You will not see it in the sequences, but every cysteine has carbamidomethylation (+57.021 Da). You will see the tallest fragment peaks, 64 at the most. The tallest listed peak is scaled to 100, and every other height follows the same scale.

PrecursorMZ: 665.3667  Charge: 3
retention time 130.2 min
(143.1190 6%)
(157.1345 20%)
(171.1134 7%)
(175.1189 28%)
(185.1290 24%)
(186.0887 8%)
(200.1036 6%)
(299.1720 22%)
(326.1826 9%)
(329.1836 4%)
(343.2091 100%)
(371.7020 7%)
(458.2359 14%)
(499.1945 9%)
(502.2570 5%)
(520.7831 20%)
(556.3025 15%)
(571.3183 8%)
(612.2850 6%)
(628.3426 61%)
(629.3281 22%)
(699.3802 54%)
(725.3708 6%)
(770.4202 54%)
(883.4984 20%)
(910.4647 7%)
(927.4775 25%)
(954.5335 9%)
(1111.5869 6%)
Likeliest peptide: QAMNALLGQLALAAGIDPAR (firm)
Modifications: none
Elemental formula: C86H148N26O26S
Calculated monoisotopic mass: 1993.0779 Da
Mass error: +0.2 ppm
Matched intensity: 86%
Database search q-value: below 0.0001
Taxon: Paracoccus denitrificans
Precursor neutral mass: 1993.078 Da
Peak annotations:
m/z 175.12: y1
m/z 343.21: y3
m/z 458.24: y4
m/z 571.32: y5
m/z 628.34: y6
m/z 699.38: y7
m/z 770.42: y8
m/z 883.50: y9
m/z 954.53: y10
m/z 200.10: b2
m/z 927.48: b9
m/z 1111.59: b11
m/z 326.18: y3-NH3
m/z 499.19: b5-NH3
m/z 612.29: b6-NH3
m/z 725.37: b7-NH3
m/z 143.12: internal-LG-CO
m/z 157.13: internal-AL-CO
m/z 171.11: internal-LG
m/z 185.13: internal-AL
m/z 186.09: internal-NA
m/z 299.17: internal-NAL

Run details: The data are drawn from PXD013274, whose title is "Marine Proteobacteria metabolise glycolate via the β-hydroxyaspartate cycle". Organism(s): Paracoccus denitrificans PD1222. Conditions of this sample: strain: PD1222; material: cells; time: mid-exponential phase; extract: SDS lysate, tryptic peptides (SP3). The digest was prepared with trypsin. The peptides were measured on Q Exactive.